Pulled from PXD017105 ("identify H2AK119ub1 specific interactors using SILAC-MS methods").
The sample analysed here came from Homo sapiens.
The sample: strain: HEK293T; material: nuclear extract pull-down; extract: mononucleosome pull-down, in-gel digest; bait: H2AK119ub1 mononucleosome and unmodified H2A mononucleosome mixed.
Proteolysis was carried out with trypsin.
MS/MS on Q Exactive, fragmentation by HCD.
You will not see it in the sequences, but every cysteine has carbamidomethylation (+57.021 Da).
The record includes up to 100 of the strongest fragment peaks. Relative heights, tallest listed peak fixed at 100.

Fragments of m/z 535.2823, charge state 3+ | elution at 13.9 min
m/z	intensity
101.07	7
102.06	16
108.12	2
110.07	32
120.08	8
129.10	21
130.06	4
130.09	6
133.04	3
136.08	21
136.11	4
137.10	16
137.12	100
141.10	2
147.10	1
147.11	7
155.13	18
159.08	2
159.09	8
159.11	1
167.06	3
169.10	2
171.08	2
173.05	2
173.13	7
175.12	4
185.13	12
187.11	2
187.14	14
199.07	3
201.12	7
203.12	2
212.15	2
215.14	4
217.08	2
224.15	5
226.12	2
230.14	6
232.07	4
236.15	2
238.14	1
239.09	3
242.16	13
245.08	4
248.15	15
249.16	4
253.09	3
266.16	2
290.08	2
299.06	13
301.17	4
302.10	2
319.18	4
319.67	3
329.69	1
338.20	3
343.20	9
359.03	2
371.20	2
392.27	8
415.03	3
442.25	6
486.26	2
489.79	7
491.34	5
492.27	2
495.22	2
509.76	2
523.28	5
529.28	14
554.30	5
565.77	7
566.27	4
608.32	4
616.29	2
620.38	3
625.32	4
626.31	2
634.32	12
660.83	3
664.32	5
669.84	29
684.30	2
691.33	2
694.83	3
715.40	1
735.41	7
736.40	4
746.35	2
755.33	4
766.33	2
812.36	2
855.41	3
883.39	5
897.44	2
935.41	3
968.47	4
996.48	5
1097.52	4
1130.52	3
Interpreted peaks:
155.13 y1
242.16 y2
343.20 y3
489.79 y8^2
554.30 y9^2
634.32 y10^2
669.84 y11^2
492.27 y12^3
266.16 b2
137.12 y1-H2O
224.15 y2-H2O
625.32 y10-H2O^2
660.83 y11-H2O^2
248.15 b2-H2O
319.18 b3-H2O
565.77 b9-H2O^2
566.27 b9-NH3^2
102.06 a1
529.28 p-H2O^3
101.07 imm. Q
133.04 imm. C(cam)
Proposed sequence: EK(+8)ACEIR(+10)DQITSK(+8), probability 99%
PTMs: a heavy SILAC label on K2, a heavy SILAC label on R7 and a heavy SILAC label on K13; Error: +0.3 ppm; Backbone bonds with an ion: 8 of 12; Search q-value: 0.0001; Measured neutral mass: 1602.825 Da; Residues the ladder does not order: I6-I10